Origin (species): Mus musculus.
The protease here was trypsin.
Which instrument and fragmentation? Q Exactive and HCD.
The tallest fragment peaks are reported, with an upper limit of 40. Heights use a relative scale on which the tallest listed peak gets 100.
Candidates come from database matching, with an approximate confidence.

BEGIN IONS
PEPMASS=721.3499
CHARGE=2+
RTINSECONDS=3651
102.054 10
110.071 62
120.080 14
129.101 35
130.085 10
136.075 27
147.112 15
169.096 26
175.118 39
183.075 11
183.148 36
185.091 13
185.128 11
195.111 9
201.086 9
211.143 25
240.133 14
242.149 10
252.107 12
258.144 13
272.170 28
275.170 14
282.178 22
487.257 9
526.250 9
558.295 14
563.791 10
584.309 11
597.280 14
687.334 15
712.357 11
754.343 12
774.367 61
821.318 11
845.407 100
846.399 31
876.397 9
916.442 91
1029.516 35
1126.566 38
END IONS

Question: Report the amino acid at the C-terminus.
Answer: Residue: arginine (R).

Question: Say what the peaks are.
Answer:
175.118	y1
272.170	y2
487.257	y4
558.295	y5
687.334	y6
774.367	y7
845.407	y8
916.442	y9
1029.516	y10
1126.566	y11
563.791	y11(2+)
201.086	b2
526.250	b5
597.280	b6
183.075	b2-H2O
102.054	a1
183.148	int(PL-CO)
185.128	int(LA)
211.143	int(PL)
282.178	int(PLA)

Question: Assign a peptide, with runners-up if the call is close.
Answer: EADPLAASEASQPR (prob. 99%)

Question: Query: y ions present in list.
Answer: y1, y2, y4, y5, y6, y7, y8, y9, y10 and y11.